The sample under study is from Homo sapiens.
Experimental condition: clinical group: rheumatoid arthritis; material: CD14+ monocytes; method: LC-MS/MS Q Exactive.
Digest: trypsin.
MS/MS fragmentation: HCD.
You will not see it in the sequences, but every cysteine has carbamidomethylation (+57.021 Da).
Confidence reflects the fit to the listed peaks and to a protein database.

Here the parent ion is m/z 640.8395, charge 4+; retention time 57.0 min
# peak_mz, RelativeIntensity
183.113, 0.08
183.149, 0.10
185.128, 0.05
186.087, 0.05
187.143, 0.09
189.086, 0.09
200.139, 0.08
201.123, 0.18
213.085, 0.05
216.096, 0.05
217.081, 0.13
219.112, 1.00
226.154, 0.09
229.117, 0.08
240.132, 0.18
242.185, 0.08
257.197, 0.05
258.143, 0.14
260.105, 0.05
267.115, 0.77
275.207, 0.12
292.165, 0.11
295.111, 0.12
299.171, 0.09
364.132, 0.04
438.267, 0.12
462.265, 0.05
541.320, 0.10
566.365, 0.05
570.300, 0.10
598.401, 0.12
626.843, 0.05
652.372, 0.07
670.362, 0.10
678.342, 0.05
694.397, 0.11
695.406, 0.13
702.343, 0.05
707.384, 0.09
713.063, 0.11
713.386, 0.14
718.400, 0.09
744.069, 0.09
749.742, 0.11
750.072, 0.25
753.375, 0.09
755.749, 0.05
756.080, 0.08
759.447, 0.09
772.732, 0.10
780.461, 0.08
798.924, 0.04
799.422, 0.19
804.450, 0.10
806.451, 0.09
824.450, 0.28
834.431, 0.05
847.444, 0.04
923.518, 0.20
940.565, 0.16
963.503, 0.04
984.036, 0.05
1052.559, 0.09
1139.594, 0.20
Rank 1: YMQGLKELKESLSEVEEKYKK via the M+1 peak
How sure: probable
Lower-ranked matches: none in contention
Modified residues: none
Chemical formula: C114H187N27O37S
Calculated monoisotopic mass: 2558.3302 Da
Source protein: Leucine-rich repeat flightless-interacting protein 2 (LRRFIP2, Q9Y608)
Residues: 361-381
Taxon: Homo sapiens
Order not fixed by the main ion series: G4-L5, K6-L8, K9-E10
Ions assigned:
- y2-H2O, 257.197
- a2, 267.115
- y2, 275.207
- b2, 295.111
- int QGL, 299.171
- y3, 438.267
- y7^2+, 462.265
- y4, 566.365
- y9^2+, 570.300
- y10^2+, 626.843
- y11^2+, 670.362
- y5, 695.406
- y18^3+, 713.063
- y19^3+, 755.749
- y19^3+ 13C, 756.080
- y13^2+, 798.924
- y20^3+, 799.422
- y6, 824.450
- y7, 923.518
- b8, 963.503
- y16^2+, 984.036
- y8, 1052.559
- y9, 1139.594